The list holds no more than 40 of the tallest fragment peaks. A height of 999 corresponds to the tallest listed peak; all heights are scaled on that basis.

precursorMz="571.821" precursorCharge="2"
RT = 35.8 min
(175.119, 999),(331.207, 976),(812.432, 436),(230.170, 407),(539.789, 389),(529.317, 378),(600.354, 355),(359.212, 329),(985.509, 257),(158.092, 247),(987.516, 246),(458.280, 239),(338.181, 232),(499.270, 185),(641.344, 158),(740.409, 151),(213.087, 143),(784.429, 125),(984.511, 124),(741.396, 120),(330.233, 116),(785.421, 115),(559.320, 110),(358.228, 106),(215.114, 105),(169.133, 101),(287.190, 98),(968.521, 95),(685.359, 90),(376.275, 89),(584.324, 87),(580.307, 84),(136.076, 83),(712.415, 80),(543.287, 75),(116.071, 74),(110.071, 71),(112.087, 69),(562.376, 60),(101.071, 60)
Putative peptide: (tmt)-EVAAPDVGR
Estimated confidence: 99%
Competing matches: nothing close
Modified residues: a TMT 6/10/11-plex tag on the N-terminus; Elemental formula: C46[13C]4H84N13[15N]O16; Calculated mass: 1141.6294 Da; Matched intensity: 61%; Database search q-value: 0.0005; From protein: Flotillin-2 (Flot2, Q60634); Residues the ladder does not order: P5-D6, V7-G8
Fragment ions: 112.087 is imm. R-NH3, 158.092 is y1-NH3, 175.119 is y1, 213.087 is int(PD), 215.114 is y2-NH3, 230.170 is whole tag, 331.207 is y3, 359.212 is b1, 458.280 is b2, 529.317 is b3, 543.287 is y5, 600.354 is b4, 685.359 is y7, 784.429 is y8, 812.432 is b6, 968.521 is b8

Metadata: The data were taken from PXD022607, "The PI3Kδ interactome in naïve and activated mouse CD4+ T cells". The sample analysed here came from Mus musculus. Recorded for this sample: material: CD4+ T cell blasts; extract: streptavidin affinity purification; mixed: p110δ-AviTag vs control pull-down, unstimulated vs TCR-stimulated. The digest was prepared with trypsin. Spectra were recorded on Q Exactive Plus using HCD fragmentation.